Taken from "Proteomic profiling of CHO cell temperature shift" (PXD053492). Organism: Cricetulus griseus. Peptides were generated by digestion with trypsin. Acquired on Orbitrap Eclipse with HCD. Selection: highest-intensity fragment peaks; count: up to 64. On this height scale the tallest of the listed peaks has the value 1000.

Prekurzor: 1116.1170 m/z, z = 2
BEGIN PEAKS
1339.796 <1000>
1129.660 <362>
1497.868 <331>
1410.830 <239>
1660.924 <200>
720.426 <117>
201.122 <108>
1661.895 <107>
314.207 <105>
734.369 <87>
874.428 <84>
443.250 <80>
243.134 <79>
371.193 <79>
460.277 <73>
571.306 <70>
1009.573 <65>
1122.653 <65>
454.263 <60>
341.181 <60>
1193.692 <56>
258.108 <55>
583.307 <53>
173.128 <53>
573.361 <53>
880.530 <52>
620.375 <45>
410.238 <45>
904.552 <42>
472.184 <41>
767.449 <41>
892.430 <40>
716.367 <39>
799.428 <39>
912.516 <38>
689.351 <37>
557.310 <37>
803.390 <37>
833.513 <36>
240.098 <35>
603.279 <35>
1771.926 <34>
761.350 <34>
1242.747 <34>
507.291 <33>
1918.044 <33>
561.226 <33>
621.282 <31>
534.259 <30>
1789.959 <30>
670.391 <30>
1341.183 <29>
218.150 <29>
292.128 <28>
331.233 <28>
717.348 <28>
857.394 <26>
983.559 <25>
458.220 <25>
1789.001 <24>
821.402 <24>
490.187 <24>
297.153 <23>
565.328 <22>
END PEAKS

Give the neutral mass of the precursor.
With 1.00728 as the proton mass, (m/z − 1.00728) × 2 = 2230.219 Da.

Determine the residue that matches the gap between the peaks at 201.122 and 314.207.
The gap equals 113.085 and corresponds to leucine or isoleucine (L/I), which has a residue mass of 113.084.

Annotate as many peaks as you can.
- y2, 218.150
- y3, 331.233
- y4, 460.277
- y5, 573.361
- y6, 720.426
- y7, 833.513
- y8, 904.552
- y10, 1129.660
- y10^2+, 565.328
- y11, 1242.747
- y12, 1339.796
- y12^2+, 670.391
- y13, 1410.830
- y14, 1497.868
- y15, 1660.924
- y16, 1789.001
- y17, 1918.044
- b2, 201.122
- b3, 314.207
- b4, 443.250
- b5, 571.306
- b6, 734.369
- b7, 821.402
- b8, 892.430
- b6-H2O, 716.367
- b6-NH3, 717.348
- b7-H2O, 803.390
- b8-H2O, 874.428
- a2, 173.128
- EQ-H2O internal, 240.098
- IE internal, 243.134
- EQ internal, 258.108
- QY internal, 292.128
- PQA internal, 297.153
- IEQ internal, 371.193
- LPQA internal, 410.238
- PLPQA internal, 507.291
- IEQY internal, 534.259
- PQAIF internal, 557.310
- PLPQAI internal, 620.375

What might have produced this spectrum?
SLIEQYSAPLPQAIFLELAK (confidence 0.99)